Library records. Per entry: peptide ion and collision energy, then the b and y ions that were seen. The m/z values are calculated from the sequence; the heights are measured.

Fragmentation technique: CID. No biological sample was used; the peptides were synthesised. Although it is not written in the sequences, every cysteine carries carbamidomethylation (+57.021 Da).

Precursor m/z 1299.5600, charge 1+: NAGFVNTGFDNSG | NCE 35
390.177 30 b4
392.141 30 y4
489.246 60 b5
539.210 40 y5
596.231 100 y6
603.289 60 b6
697.279 460 y7
704.336 220 b7
761.358 70 b8
811.322 999 y8
908.426 190 b9
910.390 420 y9
1023.453 639 b10
1057.458 170 y10
1114.480 619 y11
1137.496 519 b11
1185.517 310 y12
1224.528 669 b12

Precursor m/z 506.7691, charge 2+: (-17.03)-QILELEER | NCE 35
175.119 10 y1
225.123 30 b2
338.207 180 b3
394.711 999 y6^2
433.204 20 y3
451.253 30 y7^2
467.250 80 b4
675.331 270 y5
788.415 20 y6
838.419 20 b7

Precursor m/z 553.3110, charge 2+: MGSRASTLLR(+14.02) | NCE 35
189.135 370 y1
252.123 30 b5^2
276.101 40 b3
302.219 70 y2
337.713 10 y6^2
346.163 10 b7^2
402.705 20 b8^2
415.303 120 y3
415.764 20 y7^2
432.202 150 b4
459.247 759 b9^2
487.791 100 y9^2
503.239 50 b5
516.350 230 y4
590.271 30 b6
603.382 290 y5
674.420 549 y6
691.319 50 b7
804.403 360 b8
830.521 10 y7
917.487 999 b9